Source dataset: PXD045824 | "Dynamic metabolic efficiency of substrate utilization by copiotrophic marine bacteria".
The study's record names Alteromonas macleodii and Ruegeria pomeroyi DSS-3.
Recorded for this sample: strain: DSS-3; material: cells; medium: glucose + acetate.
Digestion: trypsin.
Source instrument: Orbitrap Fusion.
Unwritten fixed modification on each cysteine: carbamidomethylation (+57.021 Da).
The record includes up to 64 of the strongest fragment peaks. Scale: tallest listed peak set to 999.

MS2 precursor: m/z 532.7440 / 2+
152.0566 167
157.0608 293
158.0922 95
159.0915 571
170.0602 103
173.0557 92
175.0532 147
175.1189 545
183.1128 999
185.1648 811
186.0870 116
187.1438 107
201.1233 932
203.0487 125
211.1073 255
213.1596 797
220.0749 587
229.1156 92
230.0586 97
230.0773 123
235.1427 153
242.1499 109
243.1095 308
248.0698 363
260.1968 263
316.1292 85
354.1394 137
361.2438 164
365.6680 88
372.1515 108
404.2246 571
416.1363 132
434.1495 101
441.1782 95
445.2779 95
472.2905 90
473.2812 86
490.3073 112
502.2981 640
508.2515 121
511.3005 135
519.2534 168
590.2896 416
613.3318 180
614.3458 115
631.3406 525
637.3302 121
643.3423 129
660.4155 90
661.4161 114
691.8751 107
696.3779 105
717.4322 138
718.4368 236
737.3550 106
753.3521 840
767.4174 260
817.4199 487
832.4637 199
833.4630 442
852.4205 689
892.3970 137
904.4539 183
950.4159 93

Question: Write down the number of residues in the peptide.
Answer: Length: 9 residues.

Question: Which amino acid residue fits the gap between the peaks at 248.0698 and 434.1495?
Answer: Difference 186.0797, in line with tryptophan (W) (residue mass 186.0793).

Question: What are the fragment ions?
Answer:
y2+	260.1968
y4+	445.2779
y5+	502.2981
y6+	631.3406
y7+	817.4199
y8+	904.4539
b2+	248.0698
b3+	434.1495
y6-H2O+	613.3318
b2-H2O+	230.0586
b3-H2O+	416.1363
a2+	220.0749
int GGQ	243.1095
int EGGQ	372.1515
immonium W	159.0915

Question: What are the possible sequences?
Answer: CSWEGGQLK
Certainty: very high

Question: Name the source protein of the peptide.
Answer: Phenylalanine--tRNA ligase alpha subunit (pheS, Q5LMG9, Ruegeria pomeroyi), residues 266 to 274.

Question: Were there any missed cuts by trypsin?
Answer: Missed cleavages: none.